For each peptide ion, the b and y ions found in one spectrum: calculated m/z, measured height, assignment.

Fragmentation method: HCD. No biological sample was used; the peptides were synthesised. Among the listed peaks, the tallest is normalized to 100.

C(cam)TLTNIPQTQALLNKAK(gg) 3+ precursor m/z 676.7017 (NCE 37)
	m=261.156;h=15.0 y1+
	m=262.086;h=62.0 b2+
	m=375.170;h=32.0 b3+
	m=460.288;h=61.0 y3+
	m=476.217;h=26.0 b4+
	m=574.331;h=100.0 y4+
	m=590.260;h=38.0 b5+
	m=663.380;h=13.0 y11++
	m=687.415;h=84.0 y5+
	m=703.344;h=61.0 b6+
	m=800.499;h=61.0 y6+
	m=871.536;h=85.0 y7+
	m=999.595;h=20.0 y8+
	m=1100.642;h=35.0 y9+
	m=1325.754;h=18.0 y11+

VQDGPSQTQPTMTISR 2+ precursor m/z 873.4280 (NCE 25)
	m=175.119;h=5.7 y1+
	m=228.134;h=20.0 b2+
	m=262.151;h=17.1 y2+
	m=343.161;h=8.6 b3+
	m=375.235;h=8.6 y3+
	m=400.183;h=5.7 b4+
	m=476.283;h=17.1 y4+
	m=584.267;h=5.7 b6+
	m=607.323;h=5.7 y5+
	m=673.840;h=11.4 y12++
	m=702.351;h=17.1 y13++
	m=708.371;h=2.9 y6+
	m=712.326;h=11.4 b7+
	m=759.865;h=25.7 y14++
	m=805.424;h=100.0 y7+
	m=813.374;h=11.4 b8+
	m=823.894;h=8.6 y15++
	m=933.482;h=28.6 y8+
	m=941.432;h=25.7 b9+
	m=1034.530;h=40.0 y9+
	m=1162.589;h=8.6 y10+
	m=1249.620;h=2.9 y11+
	m=1270.573;h=2.9 b12+
	m=1346.673;h=8.6 y12+
	m=1403.695;h=5.7 y13+
	m=1518.722;h=11.4 y14+

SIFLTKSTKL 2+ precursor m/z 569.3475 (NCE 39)
	m=132.102;h=9.0 y1+
	m=201.123;h=100.0 b2+
	m=260.197;h=23.0 y2+
	m=339.213;h=3.0 y6++
	m=348.192;h=29.0 b3+
	m=361.245;h=12.0 y3+
	m=395.755;h=5.0 y7++
	m=448.277;h=27.0 y4+
	m=461.276;h=3.0 b4+
	m=469.289;h=8.0 y8++
	m=562.324;h=1.0 b5+
	m=576.372;h=22.0 y5+
	m=677.419;h=46.0 y6+
	m=777.451;h=1.0 b7+
	m=790.503;h=23.0 y7+
	m=937.572;h=29.0 y8+

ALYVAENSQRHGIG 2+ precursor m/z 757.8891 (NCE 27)
	m=185.128;h=27.0 b2+
	m=348.192;h=88.0 b3+
	m=383.204;h=17.0 y4+
	m=434.723;h=3.0 y8++
	m=447.260;h=22.0 b4+
	m=499.244;h=100.0 y9++
	m=518.297;h=8.0 b5+
	m=534.763;h=22.0 y10++
	m=539.305;h=13.0 y5+
	m=566.791;h=3.0 b10++
	m=584.297;h=42.0 y11++
	m=635.320;h=31.0 b11++
	m=647.340;h=7.0 b6+
	m=663.831;h=82.0 b12++
	m=665.829;h=81.0 y12++
	m=667.363;h=8.0 y6+
	m=720.373;h=61.0 b13++
	m=722.371;h=13.0 y13++
	m=754.395;h=19.0 y7+
	m=868.438;h=38.0 y8+
	m=997.481;h=47.0 y9+
	m=1068.518;h=94.0 y10+
	m=1132.575;h=18.0 b10+
	m=1167.587;h=35.0 y11+
	m=1330.650;h=11.0 y12+

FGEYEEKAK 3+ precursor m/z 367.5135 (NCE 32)
	m=147.113;h=43.2 y1+
	m=173.626;h=1.4 y3++
	m=205.097;h=31.1 b2+
	m=218.150;h=68.9 y2+
	m=238.147;h=2.7 y4++
	m=334.140;h=21.6 b3+
	m=346.245;h=58.1 y3+
	m=384.200;h=45.9 y6++
	m=448.722;h=2.7 y7++
	m=475.287;h=77.1 y4+
	m=477.232;h=9.5 y8++
	m=497.203;h=2.7 b4+
	m=604.330;h=100.0 y5+
	m=767.393;h=90.5 y6+

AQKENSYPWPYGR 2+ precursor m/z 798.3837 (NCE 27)
	m=175.119;h=5.0 y1+
	m=200.103;h=19.0 b2+
	m=232.140;h=9.0 y2+
	m=328.198;h=2.0 b3+
	m=395.204;h=5.0 y3+
	m=457.241;h=15.0 b4+
	m=492.257;h=52.0 y4+
	m=571.283;h=8.0 b5+
	m=658.315;h=6.0 b6+
	m=678.336;h=8.0 y5+
	m=698.836;h=71.0 y11++
	m=762.865;h=6.0 y12++
	m=775.389;h=100.0 y6+
	m=821.379;h=21.0 b7+
	m=918.432;h=8.0 b8+
	m=938.452;h=24.0 y7+
	m=1025.484;h=21.0 y8+
	m=1104.511;h=16.0 b9+
	m=1139.527;h=38.0 y9+
	m=1268.569;h=46.0 y10+
	m=1364.627;h=2.0 b11+
	m=1396.664;h=21.0 y11+

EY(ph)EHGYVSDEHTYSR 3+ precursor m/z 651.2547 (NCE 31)
	m=175.119;h=12.0 y1+
	m=262.151;h=9.0 y2+
	m=332.164;h=43.0 y5++
	m=373.080;h=12.0 b2+
	m=396.685;h=39.0 y6++
	m=425.214;h=38.0 y3+
	m=430.137;h=2.0 b6++
	m=454.199;h=8.0 y7++
	m=497.715;h=32.0 y8++
	m=502.122;h=7.0 b3+
	m=526.262;h=100.0 y4+
	m=547.249;h=21.0 y9++
	m=628.781;h=10.0 y10++
	m=657.291;h=41.0 y11++
	m=663.321;h=34.0 y5+
	m=696.203;h=10.0 b5+
	m=713.751;h=5.0 b11++
	m=725.821;h=28.0 y12++
	m=764.275;h=2.0 b12++
	m=790.342;h=5.0 y13++
	m=792.363;h=16.0 y6+
	m=859.266;h=15.0 b6+
	m=907.390;h=15.0 y7+
	m=958.334;h=11.0 b7+
	m=994.422;h=30.0 y8+
	m=1045.366;h=1.0 b8+
	m=1093.491;h=9.0 y9+
	m=1160.393;h=17.0 b9+
	m=1256.554;h=1.0 y10+
	m=1289.436;h=9.0 b10+
	m=1313.576;h=7.0 y11+

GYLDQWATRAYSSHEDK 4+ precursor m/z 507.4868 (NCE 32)
	m=147.113;h=15.0 y1+
	m=221.092;h=31.0 b2+
	m=262.140;h=20.0 y2+
	m=334.176;h=2.0 b3+
	m=351.656;h=1.0 y6++
	m=391.182;h=6.0 y3+
	m=398.523;h=1.0 y10+++
	m=422.202;h=4.0 y11+++
	m=484.229;h=5.0 y12+++
	m=528.241;h=8.0 y4+
	m=546.757;h=2.0 y9++
	m=565.257;h=2.0 y14+++
	m=597.281;h=27.0 y10++
	m=602.952;h=1.0 y15+++
	m=615.273;h=7.0 y5+
	m=632.799;h=66.0 y11++
	m=702.305;h=10.0 y6+
	m=725.839;h=100.0 y12++
	m=789.868;h=26.0 y13++
	m=847.382;h=44.0 y14++
	m=865.369;h=4.0 y7+
	m=936.406;h=2.0 y8+

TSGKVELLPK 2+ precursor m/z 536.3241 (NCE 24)
	m=147.113;h=7.0 y1+
	m=189.087;h=12.0 b2+
	m=244.166;h=100.0 y2+
	m=357.250;h=6.0 y3+
	m=374.203;h=6.0 b4+
	m=413.773;h=3.0 y7++
	m=442.284;h=43.0 y8++
	m=470.334;h=9.0 y4+
	m=473.272;h=10.0 b5+
	m=485.800;h=24.0 y9++
	m=599.376;h=12.0 y5+
	m=602.314;h=8.0 b6+
	m=698.445;h=29.0 y6+
	m=715.398;h=14.0 b7+
	m=826.540;h=3.0 y7+
	m=828.483;h=77.0 b8+
	m=883.561;h=19.0 y8+

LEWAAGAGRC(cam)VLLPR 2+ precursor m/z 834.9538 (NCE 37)
	m=175.119;h=45.0 y1+
	m=243.134;h=33.0 b2+
	m=272.172;h=51.0 y2+
	m=385.256;h=13.0 y3+
	m=429.213;h=35.0 b3+
	m=498.340;h=10.0 y4+
	m=500.250;h=21.0 b4+
	m=536.753;h=5.0 b10++
	m=549.814;h=10.0 y10++
	m=586.287;h=3.0 b11++
	m=597.408;h=5.0 y5+
	m=620.851;h=12.0 y12++
	m=699.346;h=3.0 b7+
	m=713.890;h=100.0 y13++
	m=757.439;h=18.0 y6+
	m=778.412;h=5.0 y14++
	m=912.469;h=4.0 b9+
	m=1072.499;h=5.0 b10+
	m=1169.657;h=5.0 y11+
	m=1171.568;h=13.0 b11+
	m=1284.652;h=26.0 b12+
	m=1397.736;h=25.0 b13+